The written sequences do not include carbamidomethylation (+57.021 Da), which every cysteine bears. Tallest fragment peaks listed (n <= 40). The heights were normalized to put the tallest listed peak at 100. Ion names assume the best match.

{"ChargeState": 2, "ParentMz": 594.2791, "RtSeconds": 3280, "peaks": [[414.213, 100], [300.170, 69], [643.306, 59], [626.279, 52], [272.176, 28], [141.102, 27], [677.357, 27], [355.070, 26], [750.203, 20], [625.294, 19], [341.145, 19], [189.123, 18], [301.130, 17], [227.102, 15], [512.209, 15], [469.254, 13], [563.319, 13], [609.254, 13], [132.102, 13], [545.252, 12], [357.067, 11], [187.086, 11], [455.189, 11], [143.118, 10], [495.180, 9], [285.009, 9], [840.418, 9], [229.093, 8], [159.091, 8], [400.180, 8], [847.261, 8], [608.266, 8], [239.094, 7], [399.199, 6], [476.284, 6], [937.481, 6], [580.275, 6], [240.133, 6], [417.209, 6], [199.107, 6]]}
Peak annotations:
ion	m/z
y1	132.102
y2	189.123
y4	417.209
y6	643.306
b2	300.170
b3	414.213
b4	545.252
y4-H2O	399.199
y4-NH3	400.180
y6-H2O	625.294
y6-NH3	626.279
a2	272.176
int. PE-CO	199.107
int. PE	227.102
int. NN	229.093
int. WN	301.130
int. PEN	341.145
int. PENN	455.189
int. PENNG	512.209
imm. W	159.091
Possible peptides:
- LWNMPENNGL - 0.99
Mods: none; Monoisotopic mass: 1186.5441 Da; Error: -0.4 ppm; Share of listed intensity explained: 67%; Backbone bonds with an ion: 6 of 9; From protein: Lariat debranching enzyme (DBR1, Q9UK59); Protein's organism: Homo sapiens; Measured neutral mass: 1186.544 Da

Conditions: In terms of species, the sample is from Homo sapiens. Precursors were fragmented using HCD.